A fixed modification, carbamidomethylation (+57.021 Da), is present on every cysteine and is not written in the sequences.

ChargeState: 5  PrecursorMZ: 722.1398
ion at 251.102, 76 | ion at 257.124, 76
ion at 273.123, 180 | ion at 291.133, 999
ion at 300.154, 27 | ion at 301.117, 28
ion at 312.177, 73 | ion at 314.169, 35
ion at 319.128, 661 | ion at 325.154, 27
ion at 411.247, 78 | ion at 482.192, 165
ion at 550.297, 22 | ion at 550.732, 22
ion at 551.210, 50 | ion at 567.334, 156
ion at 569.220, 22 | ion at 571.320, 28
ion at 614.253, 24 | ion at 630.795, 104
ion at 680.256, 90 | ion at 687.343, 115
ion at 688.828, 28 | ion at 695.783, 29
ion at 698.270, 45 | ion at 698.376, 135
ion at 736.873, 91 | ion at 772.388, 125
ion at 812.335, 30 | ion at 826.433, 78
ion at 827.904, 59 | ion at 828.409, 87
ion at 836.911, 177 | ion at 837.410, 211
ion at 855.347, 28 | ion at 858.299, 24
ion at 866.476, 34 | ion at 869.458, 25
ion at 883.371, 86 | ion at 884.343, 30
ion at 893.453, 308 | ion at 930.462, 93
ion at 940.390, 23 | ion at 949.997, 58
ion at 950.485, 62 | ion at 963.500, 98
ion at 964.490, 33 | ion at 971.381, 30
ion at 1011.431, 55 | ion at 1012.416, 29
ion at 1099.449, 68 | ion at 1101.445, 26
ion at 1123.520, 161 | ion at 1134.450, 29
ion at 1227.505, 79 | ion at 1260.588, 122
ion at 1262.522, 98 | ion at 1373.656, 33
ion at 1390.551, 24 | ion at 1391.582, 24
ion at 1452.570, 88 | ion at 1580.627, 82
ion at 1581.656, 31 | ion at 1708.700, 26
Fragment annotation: 251.10 [int(YS)] | 257.12 [int(QQ)] | 291.13 [a2] | 300.15 [int(EAV)] | 301.12 [b2-H2O] | 312.18 [y2] | 314.17 [int(LEA)] | 319.13 [b2] | 411.25 [y3] | 482.19 [b3] | 551.21 [b4-H2O] | 567.33 [y5] | 569.22 [b4] | 630.80 [y10(2+)] | 680.26 [b5-H2O] | 687.34 [y11(2+)] | 698.27 [b5] | 698.38 [y6] | 736.87 [y12(2+)] | 772.39 [y13(2+)] | 826.43 [y7] | 827.90 [y14-H2O(2+)] | 828.41 [y14-NH3(2+)] | 836.91 [y14(2+)] | 837.41 [y14(2+)+i] | 884.34 [b7] | 893.45 [y15(2+)] | 950.00 [y16(2+)] | 963.50 [y8] | 1123.52 [y9] | 1260.59 [y10] | 1373.66 [y11] | 1452.57 [b12] | 1580.63 [b13] | 1708.70 [b14]
Best match: (+26.02)-EYYSEADASHCIQQILEAVLHCHQMGVVHR, probability 0.90
Modified residues: an acetaldehyde adduct on the N-terminus
Calculated monoisotopic mass: 3605.6602 Da
Precursor mass error: +0.7 ppm
Intensity explained: 79%
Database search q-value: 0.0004
Observed mass: 3605.663 Da
Residues whose order the peaks leave open: E1-Y2, A6-D7, A8-I12, G26-V27, H29-R30

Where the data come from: Organism: Mus musculus. Recorded for this sample: material: whole brain lysate immunoprecipitate; treatment: anti-Gαo IP, GDP; dose: 100 µM nucleotide; extract: gel plug in-gel tryptic digest. The proteins had been digested by trypsin. What were the spectra measured on? Q Exactive Plus.